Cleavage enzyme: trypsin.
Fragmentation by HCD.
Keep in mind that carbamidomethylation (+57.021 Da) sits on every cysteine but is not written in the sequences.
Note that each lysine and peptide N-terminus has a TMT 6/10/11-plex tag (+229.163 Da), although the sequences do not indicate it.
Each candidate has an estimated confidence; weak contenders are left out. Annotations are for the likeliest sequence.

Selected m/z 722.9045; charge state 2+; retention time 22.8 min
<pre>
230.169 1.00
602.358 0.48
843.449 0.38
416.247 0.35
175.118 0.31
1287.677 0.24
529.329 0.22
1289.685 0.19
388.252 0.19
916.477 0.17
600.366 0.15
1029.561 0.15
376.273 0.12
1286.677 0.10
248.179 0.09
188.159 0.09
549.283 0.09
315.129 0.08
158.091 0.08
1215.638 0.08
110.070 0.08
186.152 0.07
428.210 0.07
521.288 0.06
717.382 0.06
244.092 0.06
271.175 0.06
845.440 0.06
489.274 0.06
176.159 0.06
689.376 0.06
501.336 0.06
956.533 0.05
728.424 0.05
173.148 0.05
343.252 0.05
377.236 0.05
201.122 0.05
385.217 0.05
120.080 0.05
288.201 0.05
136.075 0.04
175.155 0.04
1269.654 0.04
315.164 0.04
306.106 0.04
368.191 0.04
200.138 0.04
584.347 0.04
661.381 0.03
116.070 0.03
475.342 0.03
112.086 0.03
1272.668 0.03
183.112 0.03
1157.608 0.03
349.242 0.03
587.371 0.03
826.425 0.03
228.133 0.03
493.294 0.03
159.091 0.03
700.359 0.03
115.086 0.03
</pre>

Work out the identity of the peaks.
175.12 -> y(1), 288.20 -> y(2), 489.27 -> y(4), 602.36 -> y(5), 717.38 -> y(6), 845.44 -> y(7), 916.48 -> y(8), 1029.56 -> y(9), 416.25 -> b(1), 529.33 -> b(2), 600.37 -> b(3), 728.42 -> b(4), 843.45 -> b(5), 956.53 -> b(6), 1157.61 -> b(8), 158.09 -> y(1)-NH3, 271.18 -> y(2)-NH3, 385.22 -> y(3)-NH3, 584.35 -> y(5)-H2O, 700.36 -> y(6)-NH3, 826.43 -> b(5)-NH3, 388.25 -> a(1), 501.34 -> a(2), 183.11 -> internal LS-H2O, 200.14 -> internal NL-CO, 201.12 -> internal LS, 228.13 -> internal NL, 244.09 -> internal QD, 315.13 -> internal AQD, 315.16 -> internal LSN, 428.21 -> internal IAQD, 112.09 -> imm(R-NH3), 159.09 -> imm(W), 230.17 -> tag ion

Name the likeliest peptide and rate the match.
WIAQDLSNLR (prob. 99%)

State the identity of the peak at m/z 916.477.
The ion y(8) gives the peak at m/z 916.477; it corresponds to the last 8 residues (AQDLSNLR), charge 1+.

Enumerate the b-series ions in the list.
b1, b2, b3, b4, b5, b6 and b8.

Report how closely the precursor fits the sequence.
The computed m/z is 722.9091; the error is therefore -6.4 ppm.

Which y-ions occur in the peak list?
y1, y2, y4, y5, y6, y7, y8 and y9.